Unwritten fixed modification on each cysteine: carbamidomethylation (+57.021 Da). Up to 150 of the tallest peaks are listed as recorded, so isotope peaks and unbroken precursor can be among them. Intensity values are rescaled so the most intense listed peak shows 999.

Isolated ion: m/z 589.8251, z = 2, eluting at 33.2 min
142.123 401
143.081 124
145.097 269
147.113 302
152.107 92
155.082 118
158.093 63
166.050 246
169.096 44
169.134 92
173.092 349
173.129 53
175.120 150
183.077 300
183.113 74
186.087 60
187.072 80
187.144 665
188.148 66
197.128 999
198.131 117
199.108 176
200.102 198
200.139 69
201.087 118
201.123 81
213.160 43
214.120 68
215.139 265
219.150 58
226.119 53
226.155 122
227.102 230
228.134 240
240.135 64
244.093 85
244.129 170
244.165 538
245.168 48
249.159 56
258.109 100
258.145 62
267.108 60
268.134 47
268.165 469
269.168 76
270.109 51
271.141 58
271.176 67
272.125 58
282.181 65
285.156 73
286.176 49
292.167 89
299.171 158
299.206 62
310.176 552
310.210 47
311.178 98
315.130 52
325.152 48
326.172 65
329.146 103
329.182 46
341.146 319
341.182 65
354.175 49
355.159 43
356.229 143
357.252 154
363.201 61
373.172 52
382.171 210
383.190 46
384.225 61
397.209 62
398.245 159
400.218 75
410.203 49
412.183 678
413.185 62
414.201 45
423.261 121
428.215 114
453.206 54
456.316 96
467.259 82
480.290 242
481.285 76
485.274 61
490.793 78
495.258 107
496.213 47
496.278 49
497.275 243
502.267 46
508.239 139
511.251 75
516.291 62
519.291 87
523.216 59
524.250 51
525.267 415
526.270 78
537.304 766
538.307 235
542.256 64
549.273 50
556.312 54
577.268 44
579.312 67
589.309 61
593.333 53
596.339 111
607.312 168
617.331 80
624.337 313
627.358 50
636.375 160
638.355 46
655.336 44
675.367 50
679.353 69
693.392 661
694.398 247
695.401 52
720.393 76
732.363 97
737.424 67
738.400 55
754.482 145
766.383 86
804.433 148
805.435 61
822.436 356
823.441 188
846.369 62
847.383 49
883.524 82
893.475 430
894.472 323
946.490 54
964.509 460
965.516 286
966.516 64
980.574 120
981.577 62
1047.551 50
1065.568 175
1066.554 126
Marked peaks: 147.11 is y1 +K, 310.18 is y2 +Y, 423.26 is y3 +L, 537.30 is y5 +GG, 636.38 is y6 +V, 693.39 is y7 +G, 822.44 is y8 +E, 893.48 is y9 +A, 964.51 is y10 +A, 1065.57 is y11 +T, 215.14 is b2 +IT, 286.18 is b3 +A, 292.17 is y2-H2O, 804.43 is y8-H2O, 1047.55 is y11-H2O, 197.13 is b2-H2O, 268.17 is b3-H2O, 525.27 is b6-H2O, 624.34 is b7-H2O, 187.14 is a2, 143.08 is int. AA, 145.10 is int. TA-CO, 155.08 is int. TA-H2O, 173.09 is int. TA, 183.08 is int. AE-H2O, 187.07 is int. EG, 201.09 is int. AE, 214.12 is int. GVG, 226.12 is int. TAA-H2O, 228.13 is int. GGL, 244.13 is int. TAA, 258.11 is int. AEG, 271.14 is int. GVGG, 272.13 is int. AAE, 329.15 is int. AAEG, 373.17 is int. TAAE, 188.15 is a2 isotope, 198.13 is b2-H2O isotope, 269.17 is b3-H2O isotope, 311.18 is y2 isotope, 526.27 is b6-H2O isotope, 538.31 is y5 isotope, 694.40 is y7 isotope, 695.40 is y7 2nd isotope, 805.44 is y8-H2O isotope, 823.44 is y8 isotope, 894.47 is y9 isotope, 965.52 is y10 isotope, 966.52 is y10 2nd isotope
Rank 1: ITAAEGVGGLYK
Estimated confidence: firm
Mods: none
Formula: C53H87N13O17
Monoisotopic mass: 1177.6343 Da
Intensity explained: 53%
Cleavages seen: 10 of 11
From protein: Mitochondrial phosphate carrier protein 3, mitochondrial (MMYC01_202318, A0A175WEE4)
Location: 236-247
Protein's organism: Madurella mycetomatis
Neutral mass: 1177.636 Da
Likely also present: AQPENAIVLPK [z=2] - 200.10 is b2, 244.17 is y2, 357.25 is y3, 456.32 is y4, 754.48 is y7, 883.52 is y8, 980.57 is y9

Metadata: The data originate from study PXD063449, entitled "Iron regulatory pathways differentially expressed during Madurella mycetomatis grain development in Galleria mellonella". The sample originates from Madurella mycetomatis. Experimental condition: strain: MM55; material: mycelia; treatment: iron limitation; time: 7 days; medium: iron-deplete yeast nitrogen base with glucose and glutamine, pH 6.5; extract: SDS lysate, FASP tryptic digest. The proteins underwent trypsin digestion. Measured on Q Exactive (HCD).